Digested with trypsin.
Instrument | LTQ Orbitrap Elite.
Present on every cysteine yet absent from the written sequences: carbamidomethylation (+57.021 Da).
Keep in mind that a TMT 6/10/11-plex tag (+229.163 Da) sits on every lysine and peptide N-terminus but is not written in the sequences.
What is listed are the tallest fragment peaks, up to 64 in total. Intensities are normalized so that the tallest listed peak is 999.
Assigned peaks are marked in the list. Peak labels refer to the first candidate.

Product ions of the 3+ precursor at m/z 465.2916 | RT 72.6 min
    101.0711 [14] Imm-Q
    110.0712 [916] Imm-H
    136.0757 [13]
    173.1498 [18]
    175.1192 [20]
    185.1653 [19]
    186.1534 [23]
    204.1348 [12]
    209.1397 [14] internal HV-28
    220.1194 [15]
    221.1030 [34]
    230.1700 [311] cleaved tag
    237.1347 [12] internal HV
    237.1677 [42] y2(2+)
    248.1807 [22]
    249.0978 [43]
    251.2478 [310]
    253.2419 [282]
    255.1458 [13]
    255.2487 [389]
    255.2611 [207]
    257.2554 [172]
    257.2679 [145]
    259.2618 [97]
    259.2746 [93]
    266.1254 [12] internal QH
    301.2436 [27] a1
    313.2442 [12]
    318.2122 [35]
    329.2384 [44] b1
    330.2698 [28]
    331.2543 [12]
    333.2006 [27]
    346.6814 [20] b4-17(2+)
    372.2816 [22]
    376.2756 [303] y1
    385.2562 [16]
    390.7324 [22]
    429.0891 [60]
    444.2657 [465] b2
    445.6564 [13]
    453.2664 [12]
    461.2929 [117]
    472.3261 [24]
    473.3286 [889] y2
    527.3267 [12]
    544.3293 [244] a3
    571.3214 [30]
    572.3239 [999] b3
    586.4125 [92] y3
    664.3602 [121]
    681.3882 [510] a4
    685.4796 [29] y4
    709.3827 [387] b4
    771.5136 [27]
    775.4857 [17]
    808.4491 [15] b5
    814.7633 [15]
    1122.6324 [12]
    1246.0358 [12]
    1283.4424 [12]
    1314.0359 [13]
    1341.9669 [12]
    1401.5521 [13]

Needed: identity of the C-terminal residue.
Residue: lysine (K).

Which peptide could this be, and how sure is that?
1) VDQHVIPK	confident

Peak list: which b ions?
b1, b2, b3, b4 and b5.

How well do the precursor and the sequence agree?
theoretical_mz=465.2904; error=+2.5 ppm.

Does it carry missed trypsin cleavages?
No missed sites.